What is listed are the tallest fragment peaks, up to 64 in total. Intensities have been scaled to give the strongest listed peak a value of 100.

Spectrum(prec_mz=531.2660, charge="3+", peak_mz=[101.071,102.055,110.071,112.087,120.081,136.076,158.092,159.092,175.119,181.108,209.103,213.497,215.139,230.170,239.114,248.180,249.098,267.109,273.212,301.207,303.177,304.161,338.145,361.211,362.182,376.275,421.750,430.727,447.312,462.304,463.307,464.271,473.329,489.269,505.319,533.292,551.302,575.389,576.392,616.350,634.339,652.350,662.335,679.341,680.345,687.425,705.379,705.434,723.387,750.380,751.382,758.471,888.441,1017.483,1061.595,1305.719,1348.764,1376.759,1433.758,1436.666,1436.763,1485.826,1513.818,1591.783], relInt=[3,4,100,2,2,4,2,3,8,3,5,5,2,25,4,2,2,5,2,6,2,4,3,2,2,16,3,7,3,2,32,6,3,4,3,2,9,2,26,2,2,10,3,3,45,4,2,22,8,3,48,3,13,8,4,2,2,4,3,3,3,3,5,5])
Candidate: (tmt)-MQAQWEREER
P(correct): 0.90
Other candidates: none close
Calculated mass: 1590.7776 Da
Share of listed intensity explained: 12%
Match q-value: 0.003
Protein: Scaffold attachment factor B1 (SAFB, Q15424)
Order not fixed by the main ion series: A3-E8
Fragment assignments:
* 101.071 = immonium Q
* 102.055 = immonium E
* 112.087 = immonium R-NH3
* 158.092 = y(1)-NH3+
* 159.092 = immonium W
* 175.119 = y(1)+
* 230.170 = cleaved tag
* 304.161 = y(2)+
* 361.211 = b(1)+
* 489.269 = b(2)+
* 1591.783 = prec+

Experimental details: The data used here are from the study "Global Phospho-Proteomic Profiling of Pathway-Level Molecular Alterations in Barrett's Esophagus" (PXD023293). The sample material stems from Homo sapiens. enzyme=trypsin. The peptides were measured on Q Exactive HF-X. Processing: isotope clusters collapsed and converted to charge 1; other peaks left as measured.